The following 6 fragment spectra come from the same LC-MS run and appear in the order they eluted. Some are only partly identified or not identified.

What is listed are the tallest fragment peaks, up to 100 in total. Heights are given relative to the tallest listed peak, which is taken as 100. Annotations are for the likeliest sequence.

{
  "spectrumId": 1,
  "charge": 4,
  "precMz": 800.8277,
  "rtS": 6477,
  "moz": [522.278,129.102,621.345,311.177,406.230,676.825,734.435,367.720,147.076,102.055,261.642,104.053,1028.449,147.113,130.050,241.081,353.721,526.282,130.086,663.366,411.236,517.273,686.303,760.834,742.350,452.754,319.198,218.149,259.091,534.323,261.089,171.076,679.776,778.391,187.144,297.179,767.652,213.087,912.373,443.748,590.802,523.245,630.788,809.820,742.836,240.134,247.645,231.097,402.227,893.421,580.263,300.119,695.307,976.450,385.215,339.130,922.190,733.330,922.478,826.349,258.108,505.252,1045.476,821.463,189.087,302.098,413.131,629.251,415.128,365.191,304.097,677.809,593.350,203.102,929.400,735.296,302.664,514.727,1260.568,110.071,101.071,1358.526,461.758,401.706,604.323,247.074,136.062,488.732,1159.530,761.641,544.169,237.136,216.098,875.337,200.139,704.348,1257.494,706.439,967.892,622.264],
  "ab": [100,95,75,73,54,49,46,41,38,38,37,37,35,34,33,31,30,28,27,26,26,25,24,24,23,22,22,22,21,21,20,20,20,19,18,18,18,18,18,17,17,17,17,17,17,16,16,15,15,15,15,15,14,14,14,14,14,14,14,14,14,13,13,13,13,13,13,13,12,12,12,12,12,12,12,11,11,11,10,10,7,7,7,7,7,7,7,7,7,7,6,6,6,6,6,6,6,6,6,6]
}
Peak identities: 147.113 [y(1)], 218.149 [y(2)], 319.198 [y(3)], 406.230 [y(4)], 534.323 [y(5)], 663.366 [y(6)], 778.391 [y(7)], 893.421 [y(8)], 385.215 [b(3)], 522.278 [b(4)], 261.642 [b(4)++], 621.345 [b(5)], 311.177 [b(5)++], 734.435 [b(6)], 367.720 [b(6)++], 821.463 [b(7)], 411.236 [b(7)++], 461.758 [b(8)++], 526.282 [b(9)++], 590.802 [b(10)++], 676.825 [b(12)++], 742.350 [b(13)++], 129.102 [y(1)-H2O], 130.086 [y(1)-NH3], 200.139 [y(2)-H2O], 976.450 [y(9)-H3PO4], 488.732 [y(9)-H3PO4++], 1257.494 [y(11)-H3PO4], 629.251 [y(11)-H3PO4++], 679.776 [y(12)-H3PO4++], 809.820 [y(14)-H3PO4++], 875.337 [y(15)-H3PO4++], 240.134 [b(2)-NH3], 505.252 [b(4)-NH3], 604.323 [b(5)-NH3], 302.664 [b(5)-NH3++], 402.227 [b(7)-H2O++], 452.754 [b(8)-H2O++], 517.273 [b(9)-H2O++], 593.350 [a(5)], 706.439 [a(6)], 171.076 [ST-H2O internal], 189.087 [ST internal], 203.102 [TE-CO internal], 213.087 [TE-H2O internal], 216.098 [TN internal], 231.097 [TE internal], 237.136 [HV internal], 241.081 [EE-H2O internal], 247.074 [DM internal], 259.091 [EE internal], 261.089 [ME internal], 302.098 [EGD internal], 304.097 [GDM internal], 365.191 [QHV internal], 101.071 [imm. Q], 102.055 [imm. E], 104.053 [imm. M], 110.071 [imm. H]
Putative peptide: KQQHVISTEEGDMMETNS(ph)T(ph)DDEKSTAK picked at isotope +1
Certainty: 95%
Not ruled out: nothing close

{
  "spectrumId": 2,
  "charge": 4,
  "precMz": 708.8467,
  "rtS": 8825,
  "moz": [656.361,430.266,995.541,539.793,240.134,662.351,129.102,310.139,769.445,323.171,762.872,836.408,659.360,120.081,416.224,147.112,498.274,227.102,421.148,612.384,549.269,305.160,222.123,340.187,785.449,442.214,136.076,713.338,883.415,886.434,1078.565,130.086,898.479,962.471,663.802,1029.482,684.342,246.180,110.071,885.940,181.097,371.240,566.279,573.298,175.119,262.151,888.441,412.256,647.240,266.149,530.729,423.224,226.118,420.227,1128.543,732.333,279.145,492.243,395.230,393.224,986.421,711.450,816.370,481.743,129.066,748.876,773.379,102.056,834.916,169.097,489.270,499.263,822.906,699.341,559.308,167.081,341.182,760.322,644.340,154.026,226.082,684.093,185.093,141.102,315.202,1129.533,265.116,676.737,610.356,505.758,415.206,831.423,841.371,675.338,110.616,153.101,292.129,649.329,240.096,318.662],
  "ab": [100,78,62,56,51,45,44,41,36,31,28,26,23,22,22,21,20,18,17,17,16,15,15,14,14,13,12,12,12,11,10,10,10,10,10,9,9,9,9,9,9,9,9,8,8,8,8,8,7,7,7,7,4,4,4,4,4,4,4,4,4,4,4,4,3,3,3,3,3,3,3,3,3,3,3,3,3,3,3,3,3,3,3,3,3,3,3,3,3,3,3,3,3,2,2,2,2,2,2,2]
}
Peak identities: no ion series assigned
Putative peptide: none found

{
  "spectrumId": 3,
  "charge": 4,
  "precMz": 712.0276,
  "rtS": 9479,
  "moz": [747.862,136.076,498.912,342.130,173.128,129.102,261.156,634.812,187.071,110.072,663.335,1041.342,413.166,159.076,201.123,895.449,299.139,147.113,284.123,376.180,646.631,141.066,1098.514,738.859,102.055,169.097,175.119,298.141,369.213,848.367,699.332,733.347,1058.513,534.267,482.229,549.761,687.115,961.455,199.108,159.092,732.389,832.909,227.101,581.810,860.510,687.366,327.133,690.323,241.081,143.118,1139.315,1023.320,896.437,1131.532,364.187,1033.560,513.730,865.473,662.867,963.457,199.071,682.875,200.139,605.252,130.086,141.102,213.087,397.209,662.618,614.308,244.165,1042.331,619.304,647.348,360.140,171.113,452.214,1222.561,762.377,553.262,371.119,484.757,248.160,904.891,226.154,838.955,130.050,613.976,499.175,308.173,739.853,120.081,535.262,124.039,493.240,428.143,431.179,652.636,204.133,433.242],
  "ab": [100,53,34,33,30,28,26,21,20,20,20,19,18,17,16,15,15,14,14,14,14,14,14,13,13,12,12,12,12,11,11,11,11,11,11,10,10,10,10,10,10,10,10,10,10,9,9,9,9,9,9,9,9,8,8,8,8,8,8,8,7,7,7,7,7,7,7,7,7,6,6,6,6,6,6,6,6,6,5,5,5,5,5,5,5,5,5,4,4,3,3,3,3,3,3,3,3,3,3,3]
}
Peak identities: 147.113 [y(1)], 204.133 [y(2)], 261.156 [y(3)], 376.180 [y(4)], 605.252 [y(6)], 733.347 [y(7)], 848.367 [y(8)], 961.455 [y(9)], 1098.514 [y(10)], 549.761 [y(10)++], 634.812 [y(12)++], 699.332 [y(13)++], 747.862 [y(14)++], 498.912 [y(14)+++], 832.909 [y(16)++], 187.071 [b(2)], 129.102 [y(1)-H2O], 130.086 [y(1)-NH3], 690.323 [y(13)-H2O++], 738.859 [y(14)-H2O++], 499.175 [b(6)-H3PO4], 1139.315 [b(12)-H3PO4], 159.076 [a(2)], 284.123 [PEG internal], 308.173 [GIH internal], 397.209 [GLPE internal], 534.267 [PEGIH internal], 647.348 [PEGIHL internal], 102.055 [imm. E], 110.072 [imm. H]
Putative peptide: GEGGS(ph)EDGS(ph)EDGLPEGIHLDKNDDGGK picked at isotope +1
Certainty: 99%
Not ruled out: nothing close

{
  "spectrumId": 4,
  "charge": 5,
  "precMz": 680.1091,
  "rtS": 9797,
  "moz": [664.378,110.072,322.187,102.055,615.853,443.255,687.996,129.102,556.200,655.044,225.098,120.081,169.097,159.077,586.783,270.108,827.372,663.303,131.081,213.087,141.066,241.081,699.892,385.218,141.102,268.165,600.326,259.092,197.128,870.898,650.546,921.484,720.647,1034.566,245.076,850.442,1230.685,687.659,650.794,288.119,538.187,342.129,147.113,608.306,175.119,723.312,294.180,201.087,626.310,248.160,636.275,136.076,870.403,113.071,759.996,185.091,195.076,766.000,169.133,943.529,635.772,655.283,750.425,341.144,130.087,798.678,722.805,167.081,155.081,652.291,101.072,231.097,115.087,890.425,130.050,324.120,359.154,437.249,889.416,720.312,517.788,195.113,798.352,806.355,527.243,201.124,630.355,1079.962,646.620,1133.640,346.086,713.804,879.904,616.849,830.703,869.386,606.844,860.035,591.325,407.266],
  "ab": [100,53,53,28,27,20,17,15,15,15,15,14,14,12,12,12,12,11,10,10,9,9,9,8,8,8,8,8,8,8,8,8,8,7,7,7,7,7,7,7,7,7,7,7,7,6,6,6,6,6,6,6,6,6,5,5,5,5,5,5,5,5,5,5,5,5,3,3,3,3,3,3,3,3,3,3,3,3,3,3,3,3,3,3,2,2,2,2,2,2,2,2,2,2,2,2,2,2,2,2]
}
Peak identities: 147.113 [y(1)], 248.160 [y(2)], 385.218 [y(3)], 850.442 [y(7)], 921.484 [y(8)], 1034.566 [y(9)], 517.788 [y(9)++], 1133.640 [y(10)], 1230.685 [y(11)], 615.853 [y(11)++], 664.378 [y(12)++], 443.255 [y(12)+++], 699.892 [y(13)++], 750.425 [y(14)++], 830.703 [y(22)+++], 159.077 [b(2)], 288.119 [b(3)], 359.154 [b(4)], 527.243 [b(6)], 626.310 [b(7)], 129.102 [y(1)-H2O], 130.087 [y(1)-NH3], 606.844 [y(11)-H2O++], 141.066 [b(2)-H2O], 270.108 [b(3)-H2O], 341.144 [b(4)-H2O], 608.306 [b(7)-H2O], 131.081 [a(2)], 141.102 [AP-CO internal], 169.097 [AP internal], 169.133 [PV-CO internal], 185.091 [PD-CO internal], 195.113 [PP internal], 197.128 [PV internal], 201.087 [EA internal], 213.087 [PD internal], 231.097 [TE internal], 241.081 [EE-H2O internal], 245.076 [ED internal], 259.092 [EE internal], 268.165 [PAV internal], 294.180 [PPV internal], 346.086 [DDD internal], 407.266 [PPVI internal], 102.055 [imm. E], 110.072 [imm. H]
Putative peptide: GTEAPAVVT(ph)EEEDDDEETAPPVIAPRPDHTK picked at isotope +1
Certainty: 90%
Not ruled out: GTEAPAVVTEEEDDDEET(ph)APPVIAPRPDHTK picked at isotope +1 [10%]
The fragments leave the site open.

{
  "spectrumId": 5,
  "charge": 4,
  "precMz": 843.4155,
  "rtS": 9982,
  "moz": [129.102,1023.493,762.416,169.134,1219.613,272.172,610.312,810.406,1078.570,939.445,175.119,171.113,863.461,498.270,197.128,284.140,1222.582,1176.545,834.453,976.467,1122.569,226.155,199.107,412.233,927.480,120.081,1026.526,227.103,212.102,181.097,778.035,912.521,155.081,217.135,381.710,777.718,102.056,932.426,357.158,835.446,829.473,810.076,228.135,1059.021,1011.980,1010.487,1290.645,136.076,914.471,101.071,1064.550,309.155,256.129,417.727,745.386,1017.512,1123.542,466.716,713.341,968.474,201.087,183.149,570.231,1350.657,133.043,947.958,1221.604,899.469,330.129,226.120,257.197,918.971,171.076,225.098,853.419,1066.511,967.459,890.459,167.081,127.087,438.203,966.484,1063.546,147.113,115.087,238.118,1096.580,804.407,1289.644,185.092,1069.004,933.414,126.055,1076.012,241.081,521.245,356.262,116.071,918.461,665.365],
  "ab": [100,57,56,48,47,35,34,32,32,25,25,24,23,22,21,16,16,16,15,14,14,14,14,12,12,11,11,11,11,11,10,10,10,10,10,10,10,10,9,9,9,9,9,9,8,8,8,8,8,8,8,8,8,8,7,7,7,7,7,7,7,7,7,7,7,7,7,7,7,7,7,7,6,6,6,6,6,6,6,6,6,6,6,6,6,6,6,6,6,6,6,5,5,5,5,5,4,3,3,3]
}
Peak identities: no ion series assigned
Putative peptide: unassigned

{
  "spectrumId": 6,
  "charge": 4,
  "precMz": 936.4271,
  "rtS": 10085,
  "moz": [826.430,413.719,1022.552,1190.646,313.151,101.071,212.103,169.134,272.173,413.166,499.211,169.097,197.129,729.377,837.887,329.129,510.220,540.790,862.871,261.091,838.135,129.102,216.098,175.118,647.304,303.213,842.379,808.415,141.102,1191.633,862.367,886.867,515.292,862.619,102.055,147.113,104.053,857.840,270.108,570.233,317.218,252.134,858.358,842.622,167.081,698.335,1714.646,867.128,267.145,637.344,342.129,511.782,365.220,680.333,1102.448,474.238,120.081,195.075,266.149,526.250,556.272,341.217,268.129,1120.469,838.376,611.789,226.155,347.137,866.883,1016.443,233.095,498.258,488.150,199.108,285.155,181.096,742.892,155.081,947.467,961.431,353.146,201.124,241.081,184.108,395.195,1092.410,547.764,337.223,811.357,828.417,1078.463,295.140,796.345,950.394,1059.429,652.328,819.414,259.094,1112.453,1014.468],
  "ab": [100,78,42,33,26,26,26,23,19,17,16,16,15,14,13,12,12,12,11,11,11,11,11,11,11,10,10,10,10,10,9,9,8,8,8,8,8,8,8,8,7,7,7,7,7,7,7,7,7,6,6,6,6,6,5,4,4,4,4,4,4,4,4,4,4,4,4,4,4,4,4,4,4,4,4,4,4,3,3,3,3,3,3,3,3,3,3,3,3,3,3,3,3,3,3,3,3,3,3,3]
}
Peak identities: 147.113 [y(1)], 317.218 [y(3)], 729.377 [y(7)], 826.430 [y(8)], 413.719 [y(8)++], 1022.552 [y(10)], 511.782 [y(10)++], 1190.646 [y(12)], 347.137 [b(3)], 1016.443 [b(20)++], 129.102 [y(1)-H2O], 808.415 [y(8)-H2O], 637.344 [y(13)-H3PO4++], 742.892 [y(15)-H3PO4++], 329.129 [b(3)-H2O], 570.233 [b(6)-H3PO4], 1059.429 [b(10)-H2O], 266.149 [PAP internal], 270.108 [PGD internal], 295.140 [SQP-H2O internal], 313.151 [SQP internal], 365.220 [PAPV internal], 395.195 [PPAE internal], 413.166 [PAED internal], 499.211 [PGDTQ internal], 510.220 [PPAED internal], 101.071 [imm. Q], 102.055 [imm. E], 104.053 [imm. M]
Putative peptide: MSQPGS(ph)PSPKTPTPSTPGDTQPNT(ph)PAPVPPAEDGIK picked at isotope +1
Certainty: 35%
Not ruled out: MSQPGSPS(ph)PKTPTPSTPGDTQPNT(ph)PAPVPPAEDGIK picked at isotope +1 [20%]; MSQPGSPSPKT(ph)PTPSTPGDTQPNT(ph)PAPVPPAEDGIK picked at isotope +1 [10%]; MSQPGSPSPKTPT(ph)PSTPGDTQPNT(ph)PAPVPPAEDGIK picked at isotope +1 [10%]
The fragments leave the site open.

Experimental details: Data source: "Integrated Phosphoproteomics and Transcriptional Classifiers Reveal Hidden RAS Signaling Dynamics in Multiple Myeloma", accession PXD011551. Sample: Homo sapiens. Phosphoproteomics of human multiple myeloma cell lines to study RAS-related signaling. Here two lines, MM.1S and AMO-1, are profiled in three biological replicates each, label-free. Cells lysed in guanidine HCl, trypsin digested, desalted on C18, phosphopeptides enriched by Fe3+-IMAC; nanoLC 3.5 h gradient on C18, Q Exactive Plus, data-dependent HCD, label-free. The sample: health: multiple myeloma; strain: AMO-1; extract: phosphopeptide enrichment (Fe3+-IMAC). Proteins were cut into peptides with trypsin. Spectra from Q Exactive Plus, fragmentation method HCD.